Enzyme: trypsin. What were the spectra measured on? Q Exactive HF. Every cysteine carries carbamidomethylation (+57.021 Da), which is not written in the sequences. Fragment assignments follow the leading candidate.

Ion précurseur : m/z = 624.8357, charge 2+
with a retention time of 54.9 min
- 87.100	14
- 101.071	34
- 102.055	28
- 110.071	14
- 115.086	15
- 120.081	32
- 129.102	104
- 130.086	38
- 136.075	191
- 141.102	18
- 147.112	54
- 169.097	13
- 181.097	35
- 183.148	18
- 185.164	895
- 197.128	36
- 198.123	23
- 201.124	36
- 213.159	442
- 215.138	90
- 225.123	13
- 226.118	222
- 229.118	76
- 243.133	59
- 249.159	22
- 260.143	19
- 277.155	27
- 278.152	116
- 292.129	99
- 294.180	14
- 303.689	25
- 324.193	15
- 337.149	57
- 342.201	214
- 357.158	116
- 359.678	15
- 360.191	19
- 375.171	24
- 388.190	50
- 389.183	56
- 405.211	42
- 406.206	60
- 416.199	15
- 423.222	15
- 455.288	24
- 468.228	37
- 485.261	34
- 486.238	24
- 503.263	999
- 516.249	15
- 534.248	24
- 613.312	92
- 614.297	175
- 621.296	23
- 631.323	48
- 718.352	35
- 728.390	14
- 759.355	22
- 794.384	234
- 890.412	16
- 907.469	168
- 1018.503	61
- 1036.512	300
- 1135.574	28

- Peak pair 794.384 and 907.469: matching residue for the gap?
  The difference is 113.085, which corresponds to leucine or isoleucine (L/I), residue mass 113.084.

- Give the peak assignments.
  y1 +K = 147.112, y2 +M = 278.152, y4 +PQ = 503.263, y5 +Q = 631.323, y6 +Y = 794.384, y7 +L = 907.469, y8 +E = 1036.512, y9 +V = 1135.574, b2 +LV = 213.159, b3 +E = 342.201, b4 +L = 455.288, y1-18 = 129.102, y1-17 = 130.086, y2-18 = 260.143, y3-17 = 389.183, y4-17 = 486.238, y5-17 = 614.297, y8-18 = 1018.503, b3-18 = 324.193, b6-18 = 728.390, a2 = 185.164, internal QP-28 = 198.123, internal VE-28 = 201.124, internal EL-28 = 215.138, internal EL-18 = 225.123, internal QP = 226.118, internal VE = 229.118, internal EL = 243.133, internal LY-28 = 249.159, internal LY = 277.155, internal YQ = 292.129, internal PQM = 357.158, internal LYQ = 405.211, Q immonium = 101.071, E immonium = 102.055, Y immonium = 136.075

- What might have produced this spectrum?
  LVELYQPQMK
How sure: confident, 99%

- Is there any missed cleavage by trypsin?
  Count: 0.

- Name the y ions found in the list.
  y1, y2, y4, y5, y6, y7, y8 and y9.

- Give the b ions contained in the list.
  b2, b3 and b4.

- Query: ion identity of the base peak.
  Ion: y4. m/z: 503.263. Corresponds to the last 4 residues (PQMK), charge 1+.